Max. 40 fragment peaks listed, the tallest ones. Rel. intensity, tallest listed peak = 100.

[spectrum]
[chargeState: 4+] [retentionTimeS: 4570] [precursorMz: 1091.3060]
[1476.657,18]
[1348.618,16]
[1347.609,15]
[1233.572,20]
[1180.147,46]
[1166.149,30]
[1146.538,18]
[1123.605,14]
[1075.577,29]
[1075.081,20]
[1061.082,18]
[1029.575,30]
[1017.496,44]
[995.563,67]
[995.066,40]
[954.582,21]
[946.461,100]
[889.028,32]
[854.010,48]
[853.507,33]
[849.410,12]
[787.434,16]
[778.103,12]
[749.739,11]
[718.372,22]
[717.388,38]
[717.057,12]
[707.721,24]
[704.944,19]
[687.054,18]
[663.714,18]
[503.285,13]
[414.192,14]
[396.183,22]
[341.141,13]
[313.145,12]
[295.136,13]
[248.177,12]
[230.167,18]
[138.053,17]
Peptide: [TMT6plex]-RVEIQVPK[TMT6plex]PAEAPN[Deamidated]C[Carbamidomethyl]PLPSQTLENSEAPMSQLQSR as its M+1 isotope, probability 0.85
Molecular formula: C181[13C]8H312N50[15N]2O61S2
Monoisotopic mass: 4360.2561 Da
Explained intensity: 78%
Bond coverage: 17 of 34
Organism: Mus musculus
Neutral mass: 4361.195 Da (M+1 peak)
Residues whose order the peaks leave open: R1-V6, P7-K8, P9-E11, P13-N14, P18-L22, S30-Q31, L32-R35
Fragment assignments: y(8) at 946.461, b(14) 2+ 13C at 995.563, b(11) 2+ 13C at 854.010, b(17) 2+ at 1180.147, y(9) at 1017.496, b(14) 2+ at 995.066, b(15) 3+ 13C at 717.388, b(11) 2+ at 853.507, b(12) 2+ at 889.028, b(15) 2+ 13C at 1075.577, y(6) at 718.372, b(6) at 954.582, b(15) 2+ at 1075.081, y(11) at 1233.572, b(8) 2+ at 704.944, y(13) at 1476.657, b(14) 3+ at 663.714, intact tag at 230.167, y(10) at 1146.538, y(12) 13C at 1348.618, y(12) at 1347.609, b(16) 2+ at 1123.605, internal PSQT at 414.192, y(4) at 503.285, internal PSQ-H2O at 295.136, y(7) at 849.410, internal PSQ at 313.145, b(15) 3+ at 717.057

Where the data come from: Origin (species): Mus musculus. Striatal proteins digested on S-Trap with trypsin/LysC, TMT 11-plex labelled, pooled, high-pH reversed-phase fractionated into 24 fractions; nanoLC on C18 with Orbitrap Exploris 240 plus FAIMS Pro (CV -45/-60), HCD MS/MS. Sample details: run type: fraction series; material: striatum; mixed conditions: vehicle + L-dopa and sitagliptin + L-dopa; fraction: fraction 01. Digested with trypsin. Spectra were acquired by HCD fragmentation; the instrument was Orbitrap Exploris 240.